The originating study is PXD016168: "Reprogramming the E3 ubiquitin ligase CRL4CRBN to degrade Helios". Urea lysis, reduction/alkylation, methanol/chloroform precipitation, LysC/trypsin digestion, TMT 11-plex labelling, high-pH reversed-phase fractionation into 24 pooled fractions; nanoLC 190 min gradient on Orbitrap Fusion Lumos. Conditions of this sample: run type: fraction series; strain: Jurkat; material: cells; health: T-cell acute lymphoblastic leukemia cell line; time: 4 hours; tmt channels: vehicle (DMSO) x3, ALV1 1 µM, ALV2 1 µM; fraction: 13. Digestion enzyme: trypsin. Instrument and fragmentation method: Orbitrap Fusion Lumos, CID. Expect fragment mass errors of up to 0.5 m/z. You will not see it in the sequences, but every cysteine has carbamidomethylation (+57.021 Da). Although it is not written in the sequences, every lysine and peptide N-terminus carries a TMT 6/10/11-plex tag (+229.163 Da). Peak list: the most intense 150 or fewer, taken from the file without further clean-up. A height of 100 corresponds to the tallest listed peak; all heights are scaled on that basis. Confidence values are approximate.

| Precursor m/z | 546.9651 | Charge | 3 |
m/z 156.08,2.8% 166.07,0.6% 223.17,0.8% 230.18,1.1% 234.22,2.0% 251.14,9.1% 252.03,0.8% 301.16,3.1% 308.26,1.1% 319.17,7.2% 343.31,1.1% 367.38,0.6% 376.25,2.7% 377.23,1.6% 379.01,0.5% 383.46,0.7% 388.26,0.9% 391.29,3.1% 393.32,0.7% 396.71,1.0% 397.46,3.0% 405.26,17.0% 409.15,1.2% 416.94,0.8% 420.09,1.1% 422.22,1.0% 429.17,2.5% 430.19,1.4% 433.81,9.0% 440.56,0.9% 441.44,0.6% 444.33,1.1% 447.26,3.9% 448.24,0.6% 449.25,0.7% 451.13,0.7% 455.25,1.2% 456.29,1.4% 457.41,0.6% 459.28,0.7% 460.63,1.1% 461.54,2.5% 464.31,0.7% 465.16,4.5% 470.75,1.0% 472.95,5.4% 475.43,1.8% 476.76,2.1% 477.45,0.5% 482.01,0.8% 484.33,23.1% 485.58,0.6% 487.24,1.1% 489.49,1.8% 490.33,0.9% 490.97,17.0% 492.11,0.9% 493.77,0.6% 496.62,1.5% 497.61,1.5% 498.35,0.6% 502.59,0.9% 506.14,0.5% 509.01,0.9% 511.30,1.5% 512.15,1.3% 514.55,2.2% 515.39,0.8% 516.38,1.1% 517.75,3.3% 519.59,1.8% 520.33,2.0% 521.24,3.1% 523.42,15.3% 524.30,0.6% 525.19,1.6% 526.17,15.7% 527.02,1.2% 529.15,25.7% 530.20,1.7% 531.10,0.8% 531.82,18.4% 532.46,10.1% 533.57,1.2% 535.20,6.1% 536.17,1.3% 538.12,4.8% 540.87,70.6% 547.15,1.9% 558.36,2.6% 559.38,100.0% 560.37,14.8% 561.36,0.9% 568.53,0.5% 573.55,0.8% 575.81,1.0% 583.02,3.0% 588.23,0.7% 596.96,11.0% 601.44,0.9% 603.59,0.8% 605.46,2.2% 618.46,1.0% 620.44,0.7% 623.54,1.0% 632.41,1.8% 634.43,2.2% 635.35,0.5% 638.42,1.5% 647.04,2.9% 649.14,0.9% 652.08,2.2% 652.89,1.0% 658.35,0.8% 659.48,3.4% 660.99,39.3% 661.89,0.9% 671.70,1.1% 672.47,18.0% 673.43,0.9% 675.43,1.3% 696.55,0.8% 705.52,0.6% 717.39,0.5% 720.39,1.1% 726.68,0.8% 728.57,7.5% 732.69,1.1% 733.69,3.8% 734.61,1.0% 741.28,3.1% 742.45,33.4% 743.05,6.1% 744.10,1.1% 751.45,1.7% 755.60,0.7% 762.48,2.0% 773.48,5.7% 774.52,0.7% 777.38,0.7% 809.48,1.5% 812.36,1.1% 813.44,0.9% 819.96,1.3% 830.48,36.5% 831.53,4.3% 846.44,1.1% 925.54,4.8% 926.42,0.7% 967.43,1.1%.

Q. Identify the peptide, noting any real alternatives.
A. LTDIHGNVLQYH, probability 99%

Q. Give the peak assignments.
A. 156.08 -> y1; 301.16 -> y2-H2O; 319.17 -> y2; 405.26 -> b5^2; 433.81 -> b6^2; 447.26 -> y3; 448.24 -> y3 isotope; 484.33 -> y8^2; 490.97 -> b7^2; 559.38 -> b3; 560.37 -> y4; 561.36 -> y4 isotope; 596.96 -> b9^2; 659.48 -> y5; 660.99 -> b10^2; 672.47 -> b4; 673.43 -> b4 isotope; 742.45 -> b11^2; 773.48 -> y6; 774.52 -> y6 isotope; 830.48 -> y7; 831.53 -> y7 isotope